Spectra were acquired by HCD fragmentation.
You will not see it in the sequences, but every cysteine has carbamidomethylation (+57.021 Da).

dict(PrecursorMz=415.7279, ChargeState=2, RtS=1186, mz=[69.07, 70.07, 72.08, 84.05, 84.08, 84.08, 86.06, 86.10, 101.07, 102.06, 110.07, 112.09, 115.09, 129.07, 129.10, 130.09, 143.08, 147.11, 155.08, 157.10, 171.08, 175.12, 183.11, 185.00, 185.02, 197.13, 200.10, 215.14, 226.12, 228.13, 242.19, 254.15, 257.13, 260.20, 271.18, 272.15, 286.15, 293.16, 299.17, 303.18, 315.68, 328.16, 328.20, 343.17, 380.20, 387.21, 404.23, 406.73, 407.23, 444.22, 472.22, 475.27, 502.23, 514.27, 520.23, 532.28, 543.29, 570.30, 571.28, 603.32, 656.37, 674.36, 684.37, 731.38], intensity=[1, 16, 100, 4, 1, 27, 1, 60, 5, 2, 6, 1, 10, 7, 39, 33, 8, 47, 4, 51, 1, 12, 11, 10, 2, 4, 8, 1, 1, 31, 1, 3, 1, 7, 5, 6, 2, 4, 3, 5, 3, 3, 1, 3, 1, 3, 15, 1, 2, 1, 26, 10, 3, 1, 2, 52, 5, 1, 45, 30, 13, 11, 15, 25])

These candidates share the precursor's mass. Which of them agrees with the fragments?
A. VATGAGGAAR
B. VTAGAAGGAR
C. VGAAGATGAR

C, namely VGAAGATGAR. Matched b and y ions stand at 2 for A, 3 for B and 11 for C.

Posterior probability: 99%
Fragment annotation: 72.08 Imm-V; 101.07 internal GA-CO; 112.09 Imm-R-NH3; 115.09 internal AA-CO; 129.07 internal GA; 129.10 a2; 143.08 internal AA; 157.10 b2; 175.12 y1; 200.10 internal GAA; 228.13 b3; 257.13 internal GAAG; 271.18 a4; 286.15 y3-NH3; 293.16 y7-H2O 2+; 299.17 b4; 303.18 y3; 404.23 y4; 406.73 precursor-H2O 2+; 475.27 y5; 514.27 y6-H2O; 532.28 y6; 603.32 y7; 674.36 y8; 731.38 y9